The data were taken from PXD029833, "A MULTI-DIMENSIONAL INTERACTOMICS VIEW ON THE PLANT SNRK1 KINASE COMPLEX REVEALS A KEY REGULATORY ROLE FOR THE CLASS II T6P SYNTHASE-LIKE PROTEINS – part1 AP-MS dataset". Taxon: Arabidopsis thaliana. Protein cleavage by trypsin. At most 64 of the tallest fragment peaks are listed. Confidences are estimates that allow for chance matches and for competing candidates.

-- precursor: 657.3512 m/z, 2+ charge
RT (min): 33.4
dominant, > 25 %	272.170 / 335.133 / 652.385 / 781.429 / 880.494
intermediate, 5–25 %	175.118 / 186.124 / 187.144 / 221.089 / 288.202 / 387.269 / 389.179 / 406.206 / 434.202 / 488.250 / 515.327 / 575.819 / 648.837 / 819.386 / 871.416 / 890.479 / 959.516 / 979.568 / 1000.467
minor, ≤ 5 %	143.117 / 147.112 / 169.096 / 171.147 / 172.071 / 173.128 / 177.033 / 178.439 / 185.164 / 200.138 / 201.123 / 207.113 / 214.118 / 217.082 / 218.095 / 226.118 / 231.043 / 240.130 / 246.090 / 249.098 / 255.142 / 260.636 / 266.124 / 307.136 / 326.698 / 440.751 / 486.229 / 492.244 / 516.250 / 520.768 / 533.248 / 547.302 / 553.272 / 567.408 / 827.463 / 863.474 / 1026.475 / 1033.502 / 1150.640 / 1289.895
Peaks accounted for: 172.071 is int. GN, 175.118 is y1, 186.124 is int. NV-CO, 214.118 is int. NV, 221.089 is b2, 266.124 is int. HQ, 288.202 is y2, 307.136 is a3, 326.698 is y5^2, 335.133 is b3, 387.269 is y3, 406.206 is a4, 434.202 is b4, 440.751 is y7^2, 515.327 is y4, 547.302 is y9^2, 575.819 is y10^2, 648.837 is parent-NH3^2, 652.385 is y5, 781.429 is y6, 863.474 is y7-NH3, 880.494 is y7, 979.568 is y8
Possible peptides:
1. YGNVVEHQVIR - 99%
Modifications: none
Precursor mass error: -0.7 ppm
Explained intensity: 64%
Backbone bonds with an ion: 10 of 10
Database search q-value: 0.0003
Neutral mass: 1312.688 Da